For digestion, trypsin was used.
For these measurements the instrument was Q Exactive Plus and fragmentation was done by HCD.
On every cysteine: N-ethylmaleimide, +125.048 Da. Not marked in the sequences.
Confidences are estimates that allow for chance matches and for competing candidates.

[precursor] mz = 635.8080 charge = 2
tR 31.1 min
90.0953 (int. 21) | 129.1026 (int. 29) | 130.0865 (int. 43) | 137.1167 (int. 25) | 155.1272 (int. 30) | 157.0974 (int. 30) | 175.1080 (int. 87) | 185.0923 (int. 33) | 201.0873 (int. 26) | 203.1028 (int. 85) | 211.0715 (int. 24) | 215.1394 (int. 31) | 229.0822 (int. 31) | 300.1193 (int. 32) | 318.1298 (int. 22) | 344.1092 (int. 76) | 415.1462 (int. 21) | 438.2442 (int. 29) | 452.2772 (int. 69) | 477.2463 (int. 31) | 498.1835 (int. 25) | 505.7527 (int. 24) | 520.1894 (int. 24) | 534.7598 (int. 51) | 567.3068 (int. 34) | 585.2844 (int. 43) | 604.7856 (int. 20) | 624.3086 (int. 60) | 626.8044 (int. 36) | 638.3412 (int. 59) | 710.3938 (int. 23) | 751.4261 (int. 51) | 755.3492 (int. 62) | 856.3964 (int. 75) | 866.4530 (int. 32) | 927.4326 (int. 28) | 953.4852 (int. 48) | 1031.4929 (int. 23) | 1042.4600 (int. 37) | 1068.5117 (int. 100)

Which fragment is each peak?
y1-H2O+ at 137.1167 | y1+ at 155.1272 | a2+ at 175.1080 | b2-H2O+ at 185.0923 | b2+ at 203.1028 | b3-H2O+ at 300.1193 | b3+ at 318.1298 | y3+ at 452.2772 | y8++ at 477.2463 | b5+ at 520.1894 | y9++ at 534.7598 | y4+ at 567.3068 | y10++ at 585.2844 | p-H2O++ at 626.8044 | y5+ at 638.3412 | y6+ at 751.4261 | y7+ at 866.4530 | y8+ at 953.4852 | y9+ at 1068.5117

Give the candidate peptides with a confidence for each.
TTDSDLADMR[Label:13C(6)15N(4)]K[Label:13C(6)15N(2)] [99%]

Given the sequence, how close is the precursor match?
The m/z calculates to 635.8068, so the error is +1.9 ppm.

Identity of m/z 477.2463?
The signal at m/z 477.2463 is annotated y8++: the last 8 residues (SDLADMRK), charge 2+.

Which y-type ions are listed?
y1, y3, y4, y5, y6, y7, y8, y9 and y10.

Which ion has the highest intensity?
m/z 1068.5117 is due to y9+, that is, the last 9 residues (DSDLADMRK), charge 1+.